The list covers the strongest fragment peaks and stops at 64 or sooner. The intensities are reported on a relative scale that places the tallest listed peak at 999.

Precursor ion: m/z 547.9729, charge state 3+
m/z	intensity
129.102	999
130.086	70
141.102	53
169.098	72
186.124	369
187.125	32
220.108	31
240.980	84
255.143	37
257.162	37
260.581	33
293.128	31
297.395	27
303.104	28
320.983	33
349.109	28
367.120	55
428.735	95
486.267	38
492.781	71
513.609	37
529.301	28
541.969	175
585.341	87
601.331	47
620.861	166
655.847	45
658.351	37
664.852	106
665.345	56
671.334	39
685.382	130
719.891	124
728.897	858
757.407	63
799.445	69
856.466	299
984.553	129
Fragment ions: 799.445 (y8); 856.466 (y9); 428.735 (y9^2); 984.553 (y10); 492.781 (y10^2); 585.341 (y12^2); 620.861 (y13^2); 685.382 (y14^2); 728.897 (y15^2); 486.267 (y15^3); 186.124 (b2); 658.351 (b7); 129.102 (y1-H2O); 130.086 (y1-NH3); 719.891 (y15-H2O^2); 169.098 (b2-NH3); 255.143 (b3-H2O); 541.969 (parent-H2O^3); 257.162 (AGK internal)
Interpretation: GKSEAGKKGPGRPTGSK [90%]
PTMs: none | Calculated monoisotopic mass: 1640.8958 Da | Precursor mass error: +0.6 ppm | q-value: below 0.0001 | Order taken from the database: G1-K2, G6-K7, P10-K17

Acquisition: Species in the dataset: Homo sapiens and Mus musculus. The digesting enzyme was trypsin. Instrument | Q Exactive.